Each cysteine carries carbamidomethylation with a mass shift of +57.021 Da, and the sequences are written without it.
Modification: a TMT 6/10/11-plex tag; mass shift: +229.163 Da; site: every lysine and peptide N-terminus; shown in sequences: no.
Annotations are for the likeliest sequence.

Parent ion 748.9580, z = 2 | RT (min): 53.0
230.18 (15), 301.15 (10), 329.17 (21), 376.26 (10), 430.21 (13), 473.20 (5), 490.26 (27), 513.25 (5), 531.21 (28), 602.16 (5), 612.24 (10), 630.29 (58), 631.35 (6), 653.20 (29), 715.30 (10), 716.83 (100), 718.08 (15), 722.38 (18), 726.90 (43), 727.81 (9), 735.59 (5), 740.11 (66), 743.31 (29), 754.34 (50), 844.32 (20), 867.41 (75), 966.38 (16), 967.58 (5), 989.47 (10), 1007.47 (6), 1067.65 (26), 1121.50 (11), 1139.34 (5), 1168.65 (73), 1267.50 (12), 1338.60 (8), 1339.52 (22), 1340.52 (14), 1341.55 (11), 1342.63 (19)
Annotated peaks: 376.26: y1, 490.26: y2, 653.20: y3, 754.34: y4, 867.41: y5, 966.38: y6, 1067.65: y7, 1168.65: y8, 329.17: b1, 430.21: b2, 531.21: b3, 630.29: b4, 743.31: b5, 844.32: b6, 1007.47: b7, 1121.50: b8, 473.20: y2-NH3, 513.25: b3-H2O, 612.24: b4-H2O, 989.47: b7-H2O, 301.15: a1, 602.16: a4, 740.11: p-H2O++, 631.35: b4 isotope, 967.58: y6 isotope
Peptide candidates:
* VTTVITYNK (99%)
Chemical formula: C63[13C]8H119N13[15N]2O19
Share of listed intensity explained: 67%
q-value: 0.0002
Protein: VPS10 domain-containing receptor SorCS2 (Sorcs2, Q9EPR5)
Species: Mus musculus
Order not shown by the fragments: none

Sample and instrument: The sample derives from Mus musculus. The digestion used trypsin. Which fragmentation method? CID. Fragments were measured at unit resolution, so match them within 0.5 m/z.